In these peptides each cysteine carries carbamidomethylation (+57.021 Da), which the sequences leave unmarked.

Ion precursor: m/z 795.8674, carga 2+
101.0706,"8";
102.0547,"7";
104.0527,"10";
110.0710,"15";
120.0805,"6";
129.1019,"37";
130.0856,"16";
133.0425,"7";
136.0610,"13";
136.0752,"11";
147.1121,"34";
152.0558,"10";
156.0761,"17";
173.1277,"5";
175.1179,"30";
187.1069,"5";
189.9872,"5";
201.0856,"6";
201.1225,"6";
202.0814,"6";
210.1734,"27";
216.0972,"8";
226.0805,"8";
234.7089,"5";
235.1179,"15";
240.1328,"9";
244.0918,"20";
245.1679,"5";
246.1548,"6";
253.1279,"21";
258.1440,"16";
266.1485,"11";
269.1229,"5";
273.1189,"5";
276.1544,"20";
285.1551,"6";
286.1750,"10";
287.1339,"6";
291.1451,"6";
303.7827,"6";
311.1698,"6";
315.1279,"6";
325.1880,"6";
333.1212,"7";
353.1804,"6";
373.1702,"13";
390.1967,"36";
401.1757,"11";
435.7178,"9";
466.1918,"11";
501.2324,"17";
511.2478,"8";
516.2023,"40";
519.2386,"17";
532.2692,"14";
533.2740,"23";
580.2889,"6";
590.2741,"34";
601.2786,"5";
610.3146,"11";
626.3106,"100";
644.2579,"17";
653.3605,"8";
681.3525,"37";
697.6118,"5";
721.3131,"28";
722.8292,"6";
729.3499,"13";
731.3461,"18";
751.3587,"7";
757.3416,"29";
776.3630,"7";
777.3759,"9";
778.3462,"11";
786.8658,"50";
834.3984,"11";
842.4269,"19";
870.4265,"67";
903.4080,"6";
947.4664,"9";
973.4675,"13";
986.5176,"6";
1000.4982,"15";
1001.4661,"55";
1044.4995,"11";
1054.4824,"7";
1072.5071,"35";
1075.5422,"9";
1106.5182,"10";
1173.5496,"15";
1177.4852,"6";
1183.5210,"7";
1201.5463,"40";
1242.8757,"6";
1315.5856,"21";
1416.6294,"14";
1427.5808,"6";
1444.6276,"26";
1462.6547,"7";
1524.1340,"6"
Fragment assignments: Q immonium (101.0706), a1 (102.0547), M immonium (104.0527), y1-H2O (129.1019), y1-NH3 (130.0856), y1 (147.1121), internal AE (201.0856), internal DQ-CO (216.0972), internal DQ (244.0918), y2-H2O (258.1440), b2-NH3 (269.1229), y2 (276.1544), internal AEN (315.1279), y3-NH3 (373.1702), y3 (390.1967), b3 (401.1757), b7++ (435.7178), b8++ (501.2324), b4 (516.2023), y4 (519.2386), y5 (590.2741), b10++ (601.2786), b5 (644.2579), y6 (721.3131), a6 (729.3499), y12++ (731.3461), b6 (757.3416), prec-H2O++ (786.8658), y7 (834.3984), a7 (842.4269), b7 (870.4265), a8 (973.4675), b8 (1001.4661), b9-H2O (1054.4824), b9 (1072.5071), y9 (1075.5422), y10-NH3 (1173.5496), b10 (1201.5463), b11 (1315.5856), a12 (1416.6294), b12 (1444.6276)
Best candidate: ERDDQLLMAENEK
Match probability: 90%
Chemical formula: C64H107N19O26S
Precursor error: -9.6 ppm
Matched intensity: 56%
Cleavages seen: 11 of 12
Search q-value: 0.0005
Order not shown by the fragments: R2-D3

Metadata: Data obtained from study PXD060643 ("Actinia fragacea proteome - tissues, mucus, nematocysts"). Biological source: Actinia fragacea. Sample details: extract: SDT buffer protein extract, trypsin digest. The proteins were cleaved with trypsin. The measurements used Q Exactive HF as the mass spectrometer and HCD for fragmentation.